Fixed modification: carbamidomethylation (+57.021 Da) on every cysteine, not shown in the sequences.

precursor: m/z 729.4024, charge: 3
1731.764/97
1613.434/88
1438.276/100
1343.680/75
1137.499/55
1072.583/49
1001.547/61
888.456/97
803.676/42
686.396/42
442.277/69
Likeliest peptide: VYEPLQTGLIAIDSMIPIGR [90%]
Modified residues: none | Calculated mass: 2185.1817 Da | Bonds covered: 5 of 19 | Taxon: Arabidopsis thaliana
Peak identities: 442.277 y4, 686.396 y6, 1072.583 y10, 888.456 b8, 1001.547 b9

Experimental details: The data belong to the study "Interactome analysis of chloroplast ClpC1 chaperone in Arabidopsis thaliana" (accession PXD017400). Sample: Arabidopsis thaliana. The sample: material: rosette leaf, StrepTactin affinity eluate. The protein sample was treated with trypsin for digestion. The measurements were made on Q Exactive.